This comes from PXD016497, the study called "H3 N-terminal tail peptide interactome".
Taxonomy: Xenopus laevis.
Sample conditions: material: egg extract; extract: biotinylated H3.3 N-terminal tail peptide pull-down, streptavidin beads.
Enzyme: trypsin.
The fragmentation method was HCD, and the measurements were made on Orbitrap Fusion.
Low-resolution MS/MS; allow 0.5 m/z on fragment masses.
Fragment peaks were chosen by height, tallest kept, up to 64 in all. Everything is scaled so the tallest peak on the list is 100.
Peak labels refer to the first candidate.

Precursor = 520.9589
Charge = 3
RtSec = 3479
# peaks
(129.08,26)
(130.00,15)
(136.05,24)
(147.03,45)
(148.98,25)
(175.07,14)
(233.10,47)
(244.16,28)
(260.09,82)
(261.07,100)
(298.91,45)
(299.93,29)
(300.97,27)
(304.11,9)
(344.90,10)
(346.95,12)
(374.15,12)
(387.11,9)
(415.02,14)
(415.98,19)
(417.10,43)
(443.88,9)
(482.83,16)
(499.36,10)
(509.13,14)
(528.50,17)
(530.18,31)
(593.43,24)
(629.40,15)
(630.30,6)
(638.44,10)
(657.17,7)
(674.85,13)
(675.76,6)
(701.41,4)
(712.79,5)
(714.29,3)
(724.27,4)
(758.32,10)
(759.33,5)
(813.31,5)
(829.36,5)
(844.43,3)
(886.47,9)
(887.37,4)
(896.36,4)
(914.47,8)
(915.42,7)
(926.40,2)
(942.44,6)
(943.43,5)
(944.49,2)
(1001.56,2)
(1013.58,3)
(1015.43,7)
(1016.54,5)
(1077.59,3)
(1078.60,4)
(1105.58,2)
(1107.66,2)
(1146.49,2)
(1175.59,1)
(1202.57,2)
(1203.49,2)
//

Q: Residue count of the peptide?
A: 13 residues.

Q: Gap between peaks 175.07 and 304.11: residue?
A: Gap 129.04: glutamate (E), residue mass 129.04.

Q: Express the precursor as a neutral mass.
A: 1559.855 Da, from (m/z − 1.00728) × 3.

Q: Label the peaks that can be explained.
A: 175.07 -> y1 +R; 304.11 -> y2 +E; 417.10 -> y3 +L; 530.18 -> y4 +L; 758.32 -> y6 +EV; 886.47 -> y7 +K; 443.88 -> y7^2+; 1015.43 -> y8 +E; 638.44 -> y10^2+ +FL; 499.36 -> y8-H2O^2+; 415.02 -> b4-H2O; 657.17 -> b6-H2O; 629.40 -> y5 or b11^2+; 759.33 -> y6 iso1; 887.37 -> y7 iso1; 1016.54 -> y8 iso1

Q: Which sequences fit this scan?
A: EGVFLEKEVLLER, 99%

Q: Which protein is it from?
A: Centrosomal protein 85kDa S homeolog (cep85.S, A0A8J0Q356), residues 271 to 283.

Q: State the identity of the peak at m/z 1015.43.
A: At m/z 1015.43 the ion is y8, which denotes the last 8 residues (EKEVLLER), charge 1+.

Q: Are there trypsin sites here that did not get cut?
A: 1 in total, after K7.

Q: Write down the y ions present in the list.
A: y1, y2, y3, y4, y6, y7, y8 and y10.